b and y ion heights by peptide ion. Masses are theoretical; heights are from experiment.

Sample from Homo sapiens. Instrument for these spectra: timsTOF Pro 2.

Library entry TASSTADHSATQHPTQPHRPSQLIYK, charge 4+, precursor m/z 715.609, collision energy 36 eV
• 310.176 [659] (y2)
• 423.260 [543] (y3)
• 515.725 [65] (b11^2)
• 536.344 [65] (y4)
• 634.268 [159] (b7)
• 648.284 [565] (b13^2)
• 734.407 [877] (y12^2)
• 771.327 [232] (b8)
• 782.933 [1000] (y13^2)
• 848.488 [94] (y7)
• 851.463 [565] (y14^2)
• 858.359 [558] (b9)
• 929.396 [341] (b10)
• 1001.534 [529] (y17^2)
• 1004.589 [370] (y8)
• 1030.444 [65] (b11)
• 1158.502 [398] (b12)
• 1295.561 [355] (b13)
• 1467.807 [65] (y12)

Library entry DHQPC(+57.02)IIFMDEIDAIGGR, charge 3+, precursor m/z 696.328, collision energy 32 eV
• 232.140 [313] (y2)
• 289.162 [508] (y3)
• 376.163 [260] (b6^2)
• 381.152 [157] (b3)
• 402.246 [332] (y4)
• 432.705 [574] (b7^2)
• 473.235 [276] (y9^2)
• 473.283 [511] (y5)
• 506.239 [279] (b8^2)
• 538.756 [273] (y10^2)
• 588.310 [1000] (y6)
• 612.290 [260] (y11^2)
• 629.273 [198] (b10^2)
• 638.235 [201] (b5)
• 668.832 [245] (y12^2)
• 693.794 [276] (b11^2)
• 701.394 [439] (y7)
• 751.319 [567] (b6)
• 807.850 [226] (b13^2)
• 830.437 [458] (y8)
• 843.369 [198] (b14^2)
• 853.916 [304] (y15^2)
• 864.403 [517] (b7)
• 945.464 [796] (y9)
• 1011.472 [505] (b8)
• 1076.504 [188] (y10)
• 1142.512 [132] (b9)
• 1223.573 [31] (y11)
• 1257.539 [160] (b10)
• 1336.657 [163] (y12)
• 1386.582 [198] (b11)
• 1449.741 [81] (y13)

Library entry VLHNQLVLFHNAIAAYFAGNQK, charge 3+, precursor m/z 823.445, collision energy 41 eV
• 275.171 [257] (y2)
• 350.219 [199] (b3)
• 389.214 [195] (y3)
• 402.740 [124] (b7^2)
• 446.236 [222] (y4)
• 464.262 [381] (b4)
• 485.243 [319] (y9^2)
• 517.273 [528] (y5)
• 532.816 [176] (b9^2)
• 592.320 [260] (b5)
• 601.346 [524] (b10^2)
• 658.367 [743] (b11^2)
• 664.341 [234] (y6)
• 693.886 [801] (b12^2)
• 702.855 [612] (y13^2)
• 705.404 [267] (b6)
• 750.428 [1000] (b13^2)
• 776.389 [59] (y14^2)
• 785.946 [681] (b14^2)
• 804.473 [599] (b7)
• 821.465 [534] (b15^2)
• 827.405 [368] (y7)
• 832.931 [459] (y15^2)
• 882.465 [362] (y16^2)
• 898.442 [345] (y8)
• 902.996 [342] (b16^2)
• 917.557 [437] (b8)
• 939.007 [225] (y17^2)
• 969.479 [710] (y9)
• 976.531 [173] (b17^2)
• 1003.036 [414] (y18^2)
• 1012.049 [234] (b18^2)
• 1040.560 [205] (b19^2)
• 1060.058 [466] (y19^2)
• 1064.625 [329] (b9)
• 1082.563 [323] (y10)
• 1097.581 [85] (b20^2)
• 1128.587 [287] (y20^2)
• 1153.600 [326] (y11)
• 1161.611 [140] (b21^2)
• 1201.684 [182] (b10)
• 1267.643 [212] (y12)
• 1404.702 [107] (y13)

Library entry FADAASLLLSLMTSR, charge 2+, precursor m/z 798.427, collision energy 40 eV
• 334.140 [739] (b3)
• 363.199 [605] (y3)
• 405.177 [461] (b4)
• 476.214 [383] (b5)
• 494.239 [389] (y4)
• 563.246 [355] (b6)
• 607.323 [395] (y5)
• 676.330 [544] (b7)
• 694.355 [711] (y6)
• 789.414 [556] (b8)
• 807.439 [1000] (y7)
• 902.498 [395] (b9)
• 920.523 [222] (y8)
• 989.530 [372] (b10)
• 1033.607 [406] (y9)
• 1120.639 [400] (y10)
• 1191.677 [289] (y11)
• 1233.655 [111] (b12)
• 1262.714 [333] (y12)
• 1377.741 [189] (y13)
• 1448.778 [278] (y14)

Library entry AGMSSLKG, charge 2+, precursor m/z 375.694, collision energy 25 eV
• 204.134 [837] (y2)
• 317.218 [1000] (y3)
• 404.250 [673] (y4)
• 491.282 [949] (y5)
• 622.323 [775] (y6)
• 679.344 [643] (y7)

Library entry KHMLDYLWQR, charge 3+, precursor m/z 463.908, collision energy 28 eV
• 245.132 [82] (y3^2)
• 303.178 [885] (y2)
• 313.160 [853] (b5^2)
• 489.257 [902] (y3)
• 510.286 [828] (b4)
• 562.781 [369] (y8^2)
• 602.341 [492] (y4)
• 608.303 [279] (b9^2)
• 625.313 [1000] (b5)
• 631.311 [935] (y9^2)
• 765.404 [369] (y5)
• 788.376 [344] (b6)
• 880.431 [475] (y6)
• 901.460 [434] (b7)

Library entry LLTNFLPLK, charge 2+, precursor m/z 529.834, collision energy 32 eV
• 357.250 [1000] (y3)
• 470.334 [163] (y4)
• 731.445 [193] (y6)
• 832.493 [392] (y7)
• 945.577 [150] (y8)

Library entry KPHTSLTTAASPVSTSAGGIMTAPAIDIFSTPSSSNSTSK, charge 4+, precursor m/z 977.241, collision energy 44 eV
• 447.712 [892] (y9^2)
• 498.236 [856] (y10^2)
• 623.299 [324] (y6)
• 646.354 [727] (b13^2)
• 664.378 [281] (b6)
• 710.332 [518] (y7)
• 797.364 [439] (y8)
• 847.939 [489] (b18^2)
• 869.928 [705] (y17^2)
• 876.450 [1000] (b19^2)
• 894.416 [540] (y9)
• 932.992 [705] (b20^2)
• 955.971 [79] (y19^2)
• 995.464 [626] (y10)
• 998.512 [834] (b21^2)
• 1008.547 [489] (b10)
• 1021.491 [928] (y20^2)
• 1082.496 [460] (y11)
• 1084.554 [496] (b23^2)
• 1095.579 [475] (b11)
• 1170.573 [813] (y24^2)
• 1225.141 [496] (b26^2)
• 1229.564 [583] (y12)
• 1282.655 [496] (b27^2)
• 1291.700 [417] (b13)
• 1339.197 [194] (b28^2)

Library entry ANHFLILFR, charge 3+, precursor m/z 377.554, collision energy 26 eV
• 322.187 [695] (y2)
• 323.146 [604] (b3)
• 435.271 [1000] (y3)
• 470.215 [630] (b4)
• 548.355 [909] (y4)
• 583.299 [435] (b5)
• 661.440 [844] (y5)
• 696.383 [364] (b6)
• 808.508 [234] (y6)
• 1059.610 [58] (y8)

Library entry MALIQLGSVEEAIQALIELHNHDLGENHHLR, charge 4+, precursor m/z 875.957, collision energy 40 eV
• 316.169 [1000] (b3)
• 338.686 [603] (y5^2)
• 429.253 [391] (b4)
• 431.718 [718] (y7^2)
• 488.260 [577] (y8^2)
• 545.773 [776] (y9^2)
• 557.312 [660] (b5)
• 562.321 [635] (y4)
• 614.302 [378] (y10^2)
• 670.396 [590] (b6)
• 671.324 [827] (y11^2)
• 676.364 [474] (y5)
• 727.417 [327] (b7)
• 739.853 [564] (y12^2)
• 796.395 [436] (y13^2)
• 805.406 [769] (y6)
• 814.449 [250] (b8)
• 860.917 [680] (y14^2)
• 862.428 [513] (y7)
• 917.459 [481] (y15^2)
• 974.001 [833] (y16^2)
• 1009.519 [814] (y17^2)
• 1042.560 [205] (b10)
• 1073.549 [596] (y18^2)
• 1090.539 [289] (y9)
• 1130.091 [423] (y19^2)
• 1165.609 [378] (y20^2)
• 1171.603 [135] (b11)
• 1230.130 [289] (y21^2)
• 1242.640 [410] (b12)
• 1341.641 [269] (y11)
• 1344.186 [506] (y23^2)
• 1416.213 [282] (y25^2)
• 1472.755 [244] (y26^2)
• 1667.904 [58] (b16)

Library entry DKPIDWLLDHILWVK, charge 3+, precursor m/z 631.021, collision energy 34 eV
• 244.129 [296] (b2)
• 246.181 [309] (y2)
• 341.182 [219] (b3)
• 398.247 [495] (y6^2)
• 432.261 [305] (y3)
• 454.266 [167] (b4)
• 455.761 [402] (y7^2)
• 512.303 [225] (y8^2)
• 545.345 [196] (y4)
• 568.845 [215] (y9^2)
• 569.293 [219] (b5)
• 658.429 [190] (y5)
• 661.885 [296] (y10^2)
• 673.859 [460] (b11^2)
• 719.398 [531] (y11^2)
• 730.401 [328] (b12^2)
• 755.372 [334] (b6)
• 775.940 [524] (y12^2)
• 795.488 [396] (y6)
• 824.466 [1000] (y13^2)
• 868.456 [148] (b7)
• 910.515 [318] (y7)
• 1023.599 [405] (y8)
• 1096.567 [190] (b9)
• 1136.683 [219] (y9)
• 1437.789 [61] (y11)

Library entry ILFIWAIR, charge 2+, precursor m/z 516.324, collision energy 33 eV
• 227.175 [159] (b2)
• 359.240 [86] (y3)
• 374.244 [83] (b3)
• 545.319 [528] (y4)
• 658.404 [368] (y5)
• 744.444 [134] (b6)
• 805.472 [1000] (y6)
• 918.556 [160] (y7)

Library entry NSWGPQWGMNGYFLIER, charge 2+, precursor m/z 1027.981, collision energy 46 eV
• 304.162 [489] (y2)
• 388.162 [798] (b3)
• 417.246 [899] (y3)
• 445.183 [597] (b4)
• 530.330 [432] (y4)
• 542.236 [353] (b5)
• 670.294 [396] (b6)
• 677.398 [568] (y5)
• 840.461 [388] (y6)
• 856.374 [1000] (b7)
• 897.483 [662] (y7)
• 913.395 [331] (b8)
• 1011.526 [871] (y8)
• 1044.436 [216] (b9)
• 1142.566 [446] (y9)
• 1199.588 [554] (y10)
• 1385.667 [410] (y11)
• 1513.726 [388] (y12)
• 1525.632 [216] (b13)
• 1638.716 [388] (b14)

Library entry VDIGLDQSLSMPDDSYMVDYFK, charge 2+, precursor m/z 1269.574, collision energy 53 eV
• 457.245 [599] (y3)
• 572.271 [471] (y4)
• 613.319 [452] (b6)
• 671.340 [458] (y5)
• 741.378 [1000] (b7)
• 828.410 [331] (b8)
• 941.494 [369] (b9)
• 1028.526 [707] (b10)
• 1159.566 [229] (b11)
• 1379.582 [726] (y11)
• 1597.655 [280] (y13)